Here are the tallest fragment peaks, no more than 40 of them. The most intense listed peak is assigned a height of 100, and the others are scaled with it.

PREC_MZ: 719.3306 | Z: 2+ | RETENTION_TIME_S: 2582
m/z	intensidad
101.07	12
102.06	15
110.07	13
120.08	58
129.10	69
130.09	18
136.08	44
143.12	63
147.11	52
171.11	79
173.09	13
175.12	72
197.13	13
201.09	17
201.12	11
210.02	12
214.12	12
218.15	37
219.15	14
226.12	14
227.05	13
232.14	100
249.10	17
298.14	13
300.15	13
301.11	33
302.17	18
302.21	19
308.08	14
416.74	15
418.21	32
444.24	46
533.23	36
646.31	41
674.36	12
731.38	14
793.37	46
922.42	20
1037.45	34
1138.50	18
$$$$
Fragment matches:
| m/z | ion |
|---|---|
| 175.12 | y1 +R |
| 232.14 | y2 +G |
| 418.21 | y4 +AD |
| 533.23 | y5 +D |
| 646.31 | y6 +L |
| 793.37 | y7 +F |
| 922.42 | y8 +E |
| 1037.45 | y9 +D |
| 1138.50 | y10 +T |
| 171.11 | b2 +VA |
| 300.15 | b3 +E |
| 143.12 | a2 |
| 173.09 | int(AE-CO) |
| 201.09 | int(AE) |
| 102.06 | imm. E |
| 120.08 | imm. F |
Top hit: VAETDEFLDADGR, confident
Formula: C60H92N16O25
Calculated mass: 1436.6420 Da
Precursor mass error: +3.3 ppm
Backbone bonds with an ion: 10 of 12
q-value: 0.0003
Species: Phaeodactylum tricornutum
Measured neutral mass: 1436.647 Da

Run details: Species of origin: Phaeodactylum tricornutum. Conditions of this sample: strain: Pt1 CCMP2561; material: cells; time: 7 days. Enzymatic digestion was performed using trypsin. Fragmentation was carried out by HCD, with Q Exactive HF as the instrument.